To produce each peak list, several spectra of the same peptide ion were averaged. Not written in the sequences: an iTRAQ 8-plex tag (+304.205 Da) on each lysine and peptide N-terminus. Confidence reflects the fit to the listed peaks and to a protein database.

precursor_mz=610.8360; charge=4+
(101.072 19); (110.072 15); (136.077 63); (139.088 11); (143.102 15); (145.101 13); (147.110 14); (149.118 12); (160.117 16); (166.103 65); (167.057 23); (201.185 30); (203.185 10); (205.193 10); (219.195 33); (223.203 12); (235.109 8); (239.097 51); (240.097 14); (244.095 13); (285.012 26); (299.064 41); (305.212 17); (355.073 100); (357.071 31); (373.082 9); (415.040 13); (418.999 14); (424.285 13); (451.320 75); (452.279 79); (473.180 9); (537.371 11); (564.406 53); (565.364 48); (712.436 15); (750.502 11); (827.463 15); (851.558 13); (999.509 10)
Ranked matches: {"FLFN[Deamidated]N[Deamidated]GYADQITSVLK": "firm"}
Modified residues: deamidation on N4 and deamidation on N5 | Molecular formula: C99[13C]14H174N24[15N]2O33 | Calculated mass: 2439.3147 Da | Share of listed intensity explained: 42% | Cleavages seen: 9 of 15 | From protein: Bifunctional aldehyde-alcohol dehydrogenase AdhE (adhE, P0A9Q7) | Location: 489-504 | Species: Escherichia coli
What each peak is: 101.07: Imm-Q, 136.08: Imm-Y, 305.21: whole tag, 424.29: a1, 451.32: y1, 452.28: b1, 537.37: a2, 564.41: y2, 565.36: b2, 712.44: b3, 750.50: y4, 827.46: b4, 851.56: y5, 999.51: b6

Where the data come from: Organism: Escherichia coli. MS/MS fragmentation: HCD.